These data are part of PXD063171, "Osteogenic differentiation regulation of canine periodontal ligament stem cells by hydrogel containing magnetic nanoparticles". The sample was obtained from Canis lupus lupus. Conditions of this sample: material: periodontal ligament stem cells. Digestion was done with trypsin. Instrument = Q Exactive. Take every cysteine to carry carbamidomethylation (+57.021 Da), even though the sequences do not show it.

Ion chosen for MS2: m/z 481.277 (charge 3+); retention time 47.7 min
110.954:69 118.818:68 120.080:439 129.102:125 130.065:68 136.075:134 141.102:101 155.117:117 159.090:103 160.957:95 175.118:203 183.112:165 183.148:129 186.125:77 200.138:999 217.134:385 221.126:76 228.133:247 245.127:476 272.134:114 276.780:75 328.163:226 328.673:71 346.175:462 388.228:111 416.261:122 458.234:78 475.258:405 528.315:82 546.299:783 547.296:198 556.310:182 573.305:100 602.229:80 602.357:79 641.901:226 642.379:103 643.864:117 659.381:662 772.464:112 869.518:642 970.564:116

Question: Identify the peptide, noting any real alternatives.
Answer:
  NLPFTPILASVNR (0.99)

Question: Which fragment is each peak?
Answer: [(175.118, "y1"), (388.228, "y3"), (475.258, "y4"), (546.299, "y5"), (659.381, "y6"), (772.464, "y7"), (869.518, "y8"), (970.564, "y9"), (228.133, "b2"), (573.305, "b5"), (272.134, "y2-NH3"), (458.234, "y4-NH3"), (200.138, "a2"), (217.134, "internal PF-CO"), (245.127, "internal PF"), (328.163, "internal PFT-H2O"), (346.175, "internal PFT"), (556.310, "internal PFTPI"), (120.080, "imm F")]

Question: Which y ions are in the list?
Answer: y1, y3, y4, y5, y6, y7, y8 and y9.

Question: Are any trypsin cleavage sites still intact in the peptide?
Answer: No missed sites.

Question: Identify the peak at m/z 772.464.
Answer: You are looking at y7 at m/z 772.464, which corresponds to the last 7 residues (ILASVNR), charge 1+.